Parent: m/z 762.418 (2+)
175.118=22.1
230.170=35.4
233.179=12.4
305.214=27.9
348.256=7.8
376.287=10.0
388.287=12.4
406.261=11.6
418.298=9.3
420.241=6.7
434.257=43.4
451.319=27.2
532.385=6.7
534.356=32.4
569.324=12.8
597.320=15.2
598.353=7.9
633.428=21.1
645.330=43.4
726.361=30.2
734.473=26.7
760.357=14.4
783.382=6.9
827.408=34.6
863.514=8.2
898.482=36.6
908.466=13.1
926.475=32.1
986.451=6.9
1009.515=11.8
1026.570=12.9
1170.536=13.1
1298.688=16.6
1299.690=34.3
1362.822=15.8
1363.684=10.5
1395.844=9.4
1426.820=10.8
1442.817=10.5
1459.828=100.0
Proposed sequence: (tmtpro)-EYETVM(ox)K(tmtpro) - near certain
Chemical formula: C55[13C]14H112N10[15N]4O21S | Explained intensity: 49% | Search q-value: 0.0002 | Organism: Mus musculus | Neutral mass: 1522.821 Da
Peaks accounted for: 305.214 whole tag | 406.261 a1+ | 434.257 b1+ | 451.319 y1+ | 534.356 y2-CH4SO+ | 569.324 a2+ | 597.320 b2+ | 598.353 y2+ | 633.428 y3-CH4SO+ | 726.361 b3+ | 734.473 y4-CH4SO+ | 827.408 b4+ | 863.514 y5-CH4SO+ | 898.482 a5+ | 908.466 b5-H2O+ | 926.475 b5+ | 1009.515 b6-CH4SO+ | 1026.570 y6-CH4SO+

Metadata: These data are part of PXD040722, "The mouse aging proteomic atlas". The sample was sourced from Mus musculus. Protease for the digest: trypsin. The data come from Orbitrap Fusion Lumos.